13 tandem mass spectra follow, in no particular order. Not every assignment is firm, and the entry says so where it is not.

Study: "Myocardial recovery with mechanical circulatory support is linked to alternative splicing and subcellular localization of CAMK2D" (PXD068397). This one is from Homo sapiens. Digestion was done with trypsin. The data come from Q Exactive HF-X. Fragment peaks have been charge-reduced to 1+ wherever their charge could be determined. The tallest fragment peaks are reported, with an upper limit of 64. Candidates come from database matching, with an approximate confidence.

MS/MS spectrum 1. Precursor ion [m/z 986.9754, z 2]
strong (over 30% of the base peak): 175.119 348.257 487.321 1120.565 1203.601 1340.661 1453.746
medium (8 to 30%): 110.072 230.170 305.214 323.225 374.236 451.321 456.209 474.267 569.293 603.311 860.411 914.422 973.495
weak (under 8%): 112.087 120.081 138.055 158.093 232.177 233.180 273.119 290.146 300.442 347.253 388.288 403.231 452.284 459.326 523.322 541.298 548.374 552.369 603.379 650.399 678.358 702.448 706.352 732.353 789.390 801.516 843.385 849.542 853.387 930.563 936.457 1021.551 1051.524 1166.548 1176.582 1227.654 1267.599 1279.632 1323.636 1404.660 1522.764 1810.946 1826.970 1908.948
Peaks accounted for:
mz,ion
175.119,y1 +R
290.146,y2 +D
403.231,y3 +I
474.267,y4 +A
603.311,y5 +E
732.353,y6 +E
860.411,y7 +Q
973.495,y8 +L
1120.565,y9 +F
1267.599,y10 +M[+15.9949]
1404.660,y11 +H
456.209,b1 +[+304.2071]-C[+47.9847]
569.293,b2 +L
706.352,b3 +H
853.387,b4 +M[+15.9949]
158.093,y1-NH3
273.119,y2-NH3
843.385,y7-NH3
1203.601,y10-CH4SO
1340.661,y11-CH4SO
1453.746,y12-CH4SO
789.390,b4-CH4SO
936.457,b5-CH4SO
541.298,a2
678.358,a3
110.072,imm(H)
112.087,imm(R-NH3)
120.081,imm(F)
305.214,intact tag
Ranking:
1. [+304.2071]-C[+47.9847]LHM[+15.9949]FLQEEAIDR [0.40]
Neutral mass: 1971.936 Da

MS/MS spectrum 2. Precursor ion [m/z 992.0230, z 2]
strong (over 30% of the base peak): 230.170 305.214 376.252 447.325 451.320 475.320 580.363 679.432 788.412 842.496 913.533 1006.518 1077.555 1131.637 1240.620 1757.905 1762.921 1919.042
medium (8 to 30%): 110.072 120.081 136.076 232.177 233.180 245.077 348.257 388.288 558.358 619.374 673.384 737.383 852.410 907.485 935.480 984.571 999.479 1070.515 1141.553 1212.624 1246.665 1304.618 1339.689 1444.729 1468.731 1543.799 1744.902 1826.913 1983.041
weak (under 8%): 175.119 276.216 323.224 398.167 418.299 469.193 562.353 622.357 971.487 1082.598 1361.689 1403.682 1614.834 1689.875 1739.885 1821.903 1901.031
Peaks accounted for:
mz,ion
451.320,y1 +K[+304.2071]
580.363,y2 +E
679.432,y3 +V
376.252,b1 +[+304.2071]-A
475.320,b2 +V
1304.618,b9
1403.682,b10 +V
562.353,y2-H2O
348.257,a1
447.325,a2
1983.041,precursor
120.081,imm(F)
305.214,intact tag
Ranking:
1. [+304.2071]-AVM[+31.9898]DDFAAFVEK[+304.2071] [0.40]
Neutral mass: 1982.031 Da

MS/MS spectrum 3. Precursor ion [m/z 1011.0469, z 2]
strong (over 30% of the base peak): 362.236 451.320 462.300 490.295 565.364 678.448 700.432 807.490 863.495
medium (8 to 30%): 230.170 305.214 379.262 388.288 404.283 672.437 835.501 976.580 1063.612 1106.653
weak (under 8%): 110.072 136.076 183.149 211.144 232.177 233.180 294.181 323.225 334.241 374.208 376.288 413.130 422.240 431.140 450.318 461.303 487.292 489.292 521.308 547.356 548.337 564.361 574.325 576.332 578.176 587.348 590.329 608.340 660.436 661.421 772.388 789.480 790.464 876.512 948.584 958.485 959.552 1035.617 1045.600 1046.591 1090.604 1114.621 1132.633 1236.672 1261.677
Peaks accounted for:
mz,ion
451.320,y1 +K[+304.2071]
565.364,y2 +N
678.448,y3 +L
807.490,y4 +E
958.485,y5 +C[+47.9847]
362.236,b1 +[+304.2071]-G
490.295,b2 +Q
587.348,b3 +P
700.432,b4 +L
863.495,b5 +Y
976.580,b6 +L
1063.612,b7 +S
547.356,y2-H2O
548.337,y2-NH3
660.436,y3-H2O
661.421,y3-NH3
789.480,y4-H2O
790.464,y4-NH3
959.552,b6-NH3
1045.600,b7-H2O
1046.591,b7-NH3
334.241,a1
462.300,a2
672.437,a4
835.501,a5
948.584,a6
1035.617,a7
183.149,int(PL-CO)
211.144,int(PL)
374.208,int(PLY)
487.292,int(PLYL)
574.325,int(PLYLS)
136.076,imm(Y)
305.214,intact tag
Ranking:
1. [+304.2071]-GQPLYLSC[+47.9847]ELNK[+304.2071] [0.40]
Neutral mass: 2020.079 Da

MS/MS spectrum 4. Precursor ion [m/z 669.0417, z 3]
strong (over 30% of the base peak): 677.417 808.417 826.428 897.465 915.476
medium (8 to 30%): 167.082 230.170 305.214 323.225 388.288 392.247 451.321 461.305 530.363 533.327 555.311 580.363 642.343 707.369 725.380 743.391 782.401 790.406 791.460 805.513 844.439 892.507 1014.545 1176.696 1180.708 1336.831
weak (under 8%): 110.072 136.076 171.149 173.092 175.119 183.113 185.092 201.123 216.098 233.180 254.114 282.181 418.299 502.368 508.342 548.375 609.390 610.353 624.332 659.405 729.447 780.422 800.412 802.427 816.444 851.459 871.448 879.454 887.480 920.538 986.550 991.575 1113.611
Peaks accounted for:
mz,ion
580.363,y2 +K[+304.2071]E
677.417,y3 +P
791.460,y4 +N
892.507,y5 +T
991.575,y6 +V
392.247,b1 +[+304.2071]-S
555.311,b2 +Y
642.343,b3 +S
743.391,b4 +T
844.439,b5 +T
915.476,b6 +A
1014.545,b7 +V
1113.611,b8 +V
659.405,y3-H2O
624.332,b3-H2O
725.380,b4-H2O
826.428,b5-H2O
897.465,b6-H2O
816.444,a5
887.480,a6
986.550,a7
173.092,int(TA)
183.113,int(VT-H2O)
201.123,int(VT)
216.098,int(TN)
502.368,int(PK[+304.2071]-CO)
530.363,int(PK[+304.2071])
136.076,imm(Y)
305.214,intact tag
Ranking:
1. [+304.2071]-SYSTTAVVTNPK[+304.2071]E [0.99]
Error: +0.4 ppm
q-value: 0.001
Species: Homo sapiens
Neutral mass: 2004.103 Da

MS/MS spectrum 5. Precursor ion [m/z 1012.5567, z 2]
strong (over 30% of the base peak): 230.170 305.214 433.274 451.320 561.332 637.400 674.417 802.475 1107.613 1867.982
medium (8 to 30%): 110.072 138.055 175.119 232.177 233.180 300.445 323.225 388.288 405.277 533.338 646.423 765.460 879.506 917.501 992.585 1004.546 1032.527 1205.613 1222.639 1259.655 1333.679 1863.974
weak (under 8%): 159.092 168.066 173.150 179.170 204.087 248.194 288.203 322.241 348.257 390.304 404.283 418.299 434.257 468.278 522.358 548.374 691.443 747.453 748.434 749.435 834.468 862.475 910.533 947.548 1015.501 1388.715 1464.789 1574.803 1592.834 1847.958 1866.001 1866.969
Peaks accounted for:
mz,ion
451.320,y1 +K[+304.2071]
637.400,y2 +W
765.460,y3 +Q
879.506,y4 +N
992.585,y5 +L
1107.613,y6 +D
1222.639,y7 +N[+0.9840]
433.274,b1 +[+304.2071]-Q
561.332,b2 +Q
674.417,b3 +I
802.475,b4 +Q
917.501,b5 +N[+0.9840]
1032.527,b6 +D
1259.655,b8 +LN
747.453,y3-H2O
748.434,y3-NH3
862.475,y4-NH3
1205.613,y7-NH3
1333.679,y8-NH3
1574.803,y10-NH3
1015.501,b6-NH3
405.277,a1
533.338,a2
646.423,a3
159.092,imm(W)
305.214,intact tag
Ranking:
1. [+304.2071]-QQIQN[+0.9840]DLNQWK[+304.2071] [0.99]
Error: +0.2 ppm
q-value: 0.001
Species: Homo sapiens
Neutral mass: 2023.099 Da

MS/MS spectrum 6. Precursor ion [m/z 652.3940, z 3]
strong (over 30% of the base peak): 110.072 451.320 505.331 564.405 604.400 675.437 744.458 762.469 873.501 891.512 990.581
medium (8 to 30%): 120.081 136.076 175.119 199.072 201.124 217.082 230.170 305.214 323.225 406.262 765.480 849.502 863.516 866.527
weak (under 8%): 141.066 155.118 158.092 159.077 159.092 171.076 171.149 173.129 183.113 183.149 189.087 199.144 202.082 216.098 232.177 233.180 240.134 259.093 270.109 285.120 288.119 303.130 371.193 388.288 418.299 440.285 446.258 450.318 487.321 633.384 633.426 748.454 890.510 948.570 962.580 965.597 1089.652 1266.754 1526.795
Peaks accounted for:
mz,ion
451.320,y1 +K[+304.2071]
564.405,y2 +L
765.480,y4 +NS
866.527,y5 +T
965.597,y6 +V
406.262,b1 +[+304.2071]-T
505.331,b2 +V
604.400,b3 +V
675.437,b4 +A
762.469,b5 +S
891.512,b6 +E
990.581,b7 +V
1089.652,b8 +V
633.426,y3-H2O
748.454,y4-NH3
849.502,y5-NH3
948.570,y6-NH3
487.321,b2-H2O
744.458,b5-H2O
873.501,b6-H2O
863.516,a6
962.580,a7
141.066,int(AS-H2O)
159.077,int(AS)
171.149,int(VV-CO)
173.129,int(VT-CO)
183.113,int(VT-H2O)
189.087,int(SE-CO)
199.072,int(SE-H2O)
199.144,int(VV)
201.124,int(VT)
202.082,int(NS)
216.098,int(TN)
217.082,int(SE)
270.109,int(ASE-H2O)
285.120,int(TNS-H2O)
288.119,int(ASE)
303.130,int(TNS)
305.214,intact tag
Ranking:
1. [+304.2071]-TVVASEVVTNSLK[+304.2071] [0.99]
Error: +0.3 ppm
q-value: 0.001
Species: Homo sapiens
Neutral mass: 1954.160 Da

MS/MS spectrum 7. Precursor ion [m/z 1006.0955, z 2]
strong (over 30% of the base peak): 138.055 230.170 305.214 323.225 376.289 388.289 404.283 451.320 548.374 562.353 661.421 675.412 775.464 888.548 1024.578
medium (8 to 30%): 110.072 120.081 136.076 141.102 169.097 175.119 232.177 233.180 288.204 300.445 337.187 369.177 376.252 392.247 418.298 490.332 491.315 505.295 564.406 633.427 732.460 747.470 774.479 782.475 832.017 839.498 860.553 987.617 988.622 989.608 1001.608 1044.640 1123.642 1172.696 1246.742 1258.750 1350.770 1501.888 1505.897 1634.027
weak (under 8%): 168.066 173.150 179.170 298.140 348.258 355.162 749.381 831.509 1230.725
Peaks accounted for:
mz,ion
782.475,y4
839.498,y5 +G
1024.578,y7 +GQ
1123.642,y8 +V
1350.770,y10 +NI
404.283,b1 +[+304.2071]-V
491.315,b2 +S
562.353,b3 +A
661.421,b4 +V
775.464,b5 +N
888.548,b6 +I
987.617,b7 +V
1044.640,b8 +G
1172.696,b9 +Q
831.509,b11++ +GK[+304.2071]
376.289,a1
633.427,a4
747.470,a5
860.553,a6
675.412,int(GQGK[+304.2071])
120.081,imm(F)
305.214,intact tag
988.622,b7 iso1
Ranking:
1. [+304.2071]-VSAVNIVGQGK[+304.2071]PSF [0.99]
Error: +0.3 ppm
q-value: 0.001
Species: Homo sapiens
Neutral mass: 2010.176 Da

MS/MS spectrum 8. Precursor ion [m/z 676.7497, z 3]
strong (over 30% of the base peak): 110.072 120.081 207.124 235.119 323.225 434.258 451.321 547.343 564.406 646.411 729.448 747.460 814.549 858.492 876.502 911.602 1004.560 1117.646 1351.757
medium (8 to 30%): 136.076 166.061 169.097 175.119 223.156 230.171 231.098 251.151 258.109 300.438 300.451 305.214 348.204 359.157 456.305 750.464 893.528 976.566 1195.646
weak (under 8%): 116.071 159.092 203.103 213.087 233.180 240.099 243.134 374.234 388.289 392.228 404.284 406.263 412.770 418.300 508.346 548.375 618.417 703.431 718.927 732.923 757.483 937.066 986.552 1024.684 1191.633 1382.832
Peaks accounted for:
mz,ion
451.321,y1 +K[+304.2071]
564.406,y2 +L
814.549,y4 +HL
911.602,y5 +P
456.305,y5++
1024.684,y6 +L
1382.832,y9 +TQ[+0.9840]Q
434.258,b1 +[+304.2071]-E
547.343,b2 +L
646.411,b3 +V
747.460,b4 +T
876.502,b5 +Q[+0.9840]
1004.560,b6 +Q
1117.646,b7 +L
1351.757,b9 +PH
732.923,b10++ +L
729.448,b4-H2O
858.492,b5-H2O
986.552,b6-H2O
406.263,a1
618.417,a3
976.566,a6
203.103,int(TQ[+0.9840]-CO)
207.124,int(PH-CO)
213.087,int(TQ[+0.9840]-H2O)
223.156,int(HL-CO)
231.098,int(TQ[+0.9840])
235.119,int(PH)
251.151,int(HL)
258.109,int(Q[+0.9840]Q)
348.204,int(LPH)
359.157,int(TQ[+0.9840]Q)
110.072,imm(H)
305.214,intact tag
Ranking:
1. [+304.2071]-ELVTQ[+0.9840]QLPHLLK[+304.2071] [0.98]
Error: -0.2 ppm
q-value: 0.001
Species: Homo sapiens
Neutral mass: 2027.227 Da

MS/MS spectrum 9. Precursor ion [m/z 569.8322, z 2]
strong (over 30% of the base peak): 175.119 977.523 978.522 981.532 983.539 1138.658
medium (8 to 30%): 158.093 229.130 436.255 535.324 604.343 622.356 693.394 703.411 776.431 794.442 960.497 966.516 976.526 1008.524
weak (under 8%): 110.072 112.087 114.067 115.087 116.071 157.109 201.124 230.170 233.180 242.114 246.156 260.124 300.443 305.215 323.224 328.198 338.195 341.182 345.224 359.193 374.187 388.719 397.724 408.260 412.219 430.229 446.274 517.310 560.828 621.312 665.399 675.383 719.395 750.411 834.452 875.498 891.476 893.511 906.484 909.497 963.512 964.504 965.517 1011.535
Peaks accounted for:
mz,ion
175.119,y1 +R
246.156,y2 +A
345.224,y3 +V
446.274,y4 +T
517.310,y5 +A
604.343,y6 +S
703.411,y7 +V
436.255,b1 +[+304.2071]-M
535.324,b2 +V
622.356,b3 +S
693.394,b4 +A
794.442,b5 +T
893.511,b6 +V
157.109,y1-H2O
158.093,y1-NH3
229.130,y2-NH3
328.198,y3-NH3
675.383,b4-H2O
776.431,b5-H2O
875.498,b6-H2O
408.260,a1
665.399,a4
560.828,precursor-H2O++
1138.658,precursor
242.114,int(SAT-H2O)
260.124,int(SAT)
359.193,int(VSAT)
112.087,imm(R-NH3)
305.215,intact tag
Ranking:
1. [+304.2071]-MVSATVAR [0.99]
Error: -0.2 ppm
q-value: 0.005
Species: Homo sapiens
Neutral mass: 1137.650 Da

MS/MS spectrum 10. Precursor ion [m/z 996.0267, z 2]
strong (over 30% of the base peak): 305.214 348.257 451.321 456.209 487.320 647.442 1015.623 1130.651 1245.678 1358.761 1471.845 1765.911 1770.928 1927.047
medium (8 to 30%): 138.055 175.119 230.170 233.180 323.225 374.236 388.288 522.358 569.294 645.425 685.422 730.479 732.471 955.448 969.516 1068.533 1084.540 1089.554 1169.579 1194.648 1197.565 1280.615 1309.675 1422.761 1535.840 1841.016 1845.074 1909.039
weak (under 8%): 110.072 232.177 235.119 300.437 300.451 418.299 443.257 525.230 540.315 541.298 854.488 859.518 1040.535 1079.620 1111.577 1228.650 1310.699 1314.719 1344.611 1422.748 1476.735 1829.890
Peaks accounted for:
mz,ion
451.321,y1 +K[+304.2071]
647.442,y3 +PV
1079.620,y6 +REM[+15.9949]
540.315,y6++
1194.648,y7 +D
1309.675,y8 +D
1422.761,y9 +I
1535.840,y10 +L
456.209,b1 +[+304.2071]-C[+47.9847]
569.294,b2 +L
1068.533,b6
1197.565,b7 +E
1344.611,b8 +M[+15.9949]
730.479,y4-CH4SO
859.518,y5-CH4SO
1015.623,y6-CH4SO
1130.651,y7-CH4SO
1245.678,y8-CH4SO
1358.761,y9-CH4SO
1471.845,y10-CH4SO
1280.615,b8-CH4SO
1476.735,b10-CH4SO
541.298,a2
1040.535,a6
1169.579,a7
305.214,intact tag
Ranking:
1. [+304.2071]-C[+47.9847]LIDDREM[+15.9949]PVK[+304.2071] [0.40]
Neutral mass: 1990.039 Da

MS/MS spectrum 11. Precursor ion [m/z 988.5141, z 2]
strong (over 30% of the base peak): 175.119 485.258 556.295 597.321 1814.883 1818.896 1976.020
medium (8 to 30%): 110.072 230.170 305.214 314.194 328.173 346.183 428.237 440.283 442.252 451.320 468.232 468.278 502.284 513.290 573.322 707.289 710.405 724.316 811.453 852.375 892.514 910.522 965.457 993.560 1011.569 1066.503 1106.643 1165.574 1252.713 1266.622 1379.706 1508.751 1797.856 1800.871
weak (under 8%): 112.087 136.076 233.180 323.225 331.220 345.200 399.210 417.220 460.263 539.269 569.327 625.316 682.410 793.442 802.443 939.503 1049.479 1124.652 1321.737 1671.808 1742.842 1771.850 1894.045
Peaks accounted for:
mz,ion
175.119,y1 +R
331.220,y2 +R
502.284,y4 +GN
573.322,y5 +A
724.316,y6 +C[+47.9847]
852.375,y7 +Q
965.457,y8 +L
1066.503,y9 +T
1165.574,y10 +V
1266.622,y11 +T
1379.706,y12 +I
1508.751,y13 +E
468.278,b1 +[+304.2071]-Y
597.321,b2 +E
710.405,b3 +I
811.453,b4 +T
910.522,b5 +V
1011.569,b6 +T
1124.652,b7 +L
1252.713,b8 +Q
314.194,y2-NH3
428.237,y3-NH3
485.258,y4-NH3
556.295,y5-NH3
707.289,y6-NH3
1049.479,y9-NH3
793.442,b4-H2O
892.514,b5-H2O
993.560,b6-H2O
1106.643,b7-H2O
440.283,a1
569.327,a2
682.410,a3
1976.020,precursor
328.173,int(GNR)
399.210,int(AGNR)
112.087,imm(R-NH3)
136.076,imm(Y)
305.214,intact tag
Ranking:
1. [+304.2071]-YEITVTLQC[+47.9847]AGNRR [0.40]
Neutral mass: 1975.014 Da

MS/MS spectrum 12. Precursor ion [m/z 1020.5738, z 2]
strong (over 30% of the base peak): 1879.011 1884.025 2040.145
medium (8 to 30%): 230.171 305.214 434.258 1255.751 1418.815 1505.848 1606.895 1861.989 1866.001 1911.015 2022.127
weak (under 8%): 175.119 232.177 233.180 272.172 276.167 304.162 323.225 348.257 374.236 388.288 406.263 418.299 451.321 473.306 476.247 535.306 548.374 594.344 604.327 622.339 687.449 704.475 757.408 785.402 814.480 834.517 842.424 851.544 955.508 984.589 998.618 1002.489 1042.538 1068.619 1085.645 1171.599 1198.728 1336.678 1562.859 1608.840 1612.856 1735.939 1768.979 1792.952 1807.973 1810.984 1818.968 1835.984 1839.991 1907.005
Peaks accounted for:
mz,ion
175.119,y1 +R
272.172,y2 +P
704.475,y3 +K[+304.2071]
851.544,y4 +F
998.618,y5 +F
1085.645,y6 +S
1198.728,y7 +L
1255.751,y8 +G
1418.815,y9 +Y
1505.848,y10 +S
1606.895,y11 +T
434.258,b1 +[+304.2071]-E
535.306,b2 +T
622.339,b3 +S
785.402,b4 +Y
842.424,b5 +G
955.508,b6 +L
1042.538,b7 +S
1336.678,b9 +FF
1768.979,b10 +K[+304.2071]
687.449,y3-NH3
834.517,y4-NH3
1068.619,y6-NH3
604.327,b3-H2O
1171.599,b8-H2O
406.263,a1
594.344,a3
757.408,a4
2040.145,precursor
814.480,int(SFFK[+304.2071])
305.214,intact tag
Ranking:
1. [+304.2071]-ETSYGLSFFK[+304.2071]PR [0.99]
Error: -0.3 ppm
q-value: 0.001
Species: Homo sapiens
Neutral mass: 2039.133 Da

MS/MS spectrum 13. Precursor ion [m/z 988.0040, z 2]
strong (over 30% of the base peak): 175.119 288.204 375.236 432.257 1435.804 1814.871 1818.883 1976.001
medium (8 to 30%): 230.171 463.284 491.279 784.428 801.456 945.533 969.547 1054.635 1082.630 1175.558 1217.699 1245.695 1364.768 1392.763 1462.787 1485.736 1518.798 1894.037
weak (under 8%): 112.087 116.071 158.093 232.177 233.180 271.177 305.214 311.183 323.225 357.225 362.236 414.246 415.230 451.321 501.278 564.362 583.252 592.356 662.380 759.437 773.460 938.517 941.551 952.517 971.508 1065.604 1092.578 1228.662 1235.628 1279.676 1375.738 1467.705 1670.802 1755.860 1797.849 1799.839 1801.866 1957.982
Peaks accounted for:
mz,ion
175.119,y1 +R
288.204,y2 +I
375.236,y3 +S
432.257,y4 +G
583.252,y5 +C[+47.9847]
362.236,b1 +[+304.2071]-G
491.279,b2 +E
801.456,b5 +PGR
969.547,b7 +PA
1082.630,b8 +L
1245.695,b9 +Y
1392.763,b10 +F
158.093,y1-NH3
271.177,y2-NH3
357.225,y3-H2O
414.246,y4-H2O
415.230,y4-NH3
1467.705,y13-NH3
784.428,b5-NH3
952.517,b7-NH3
1065.604,b8-NH3
1228.662,b9-NH3
1375.738,b10-NH3
463.284,a2
773.460,a5
941.551,a7
1054.635,a8
1217.699,a9
1364.768,a10
311.183,int(PGR)
592.356,int(PGRPAL)
112.087,imm(R-NH3)
305.214,intact tag
Ranking:
1. [+304.2071]-GEPGRPALYFC[+47.9847]GSIR [0.40]
Neutral mass: 1973.993 Da